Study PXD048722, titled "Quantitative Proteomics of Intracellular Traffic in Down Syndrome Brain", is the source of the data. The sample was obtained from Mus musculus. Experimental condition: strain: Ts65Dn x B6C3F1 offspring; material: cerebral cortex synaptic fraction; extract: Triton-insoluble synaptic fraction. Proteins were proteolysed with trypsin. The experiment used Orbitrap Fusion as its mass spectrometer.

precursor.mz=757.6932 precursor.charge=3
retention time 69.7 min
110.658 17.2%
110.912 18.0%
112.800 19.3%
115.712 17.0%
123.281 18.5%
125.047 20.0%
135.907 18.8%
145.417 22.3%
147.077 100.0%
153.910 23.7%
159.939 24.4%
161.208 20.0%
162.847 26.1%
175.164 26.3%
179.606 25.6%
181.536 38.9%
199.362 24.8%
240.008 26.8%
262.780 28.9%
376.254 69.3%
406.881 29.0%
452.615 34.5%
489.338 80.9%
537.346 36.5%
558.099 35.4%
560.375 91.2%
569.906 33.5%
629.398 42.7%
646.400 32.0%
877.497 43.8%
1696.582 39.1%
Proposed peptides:
1) (tmtpro)-ALASETNGTDSNGSNSSNIQ (0.90)
PTMs: a TMTpro tag on the N-terminus; Precursor mass error: -0.2 ppm; Share of listed intensity explained: 39%; Cleavages seen: 5 of 19; Species: Mus musculus; Neutral mass: 2270.058 Da; Residues the ladder does not order: S4-T6, N7-I19
Annotated peaks: y1 (147.077), b1 (376.254), b2 (489.338), b3 (560.375), b6 (877.497), b4-H2O (629.398)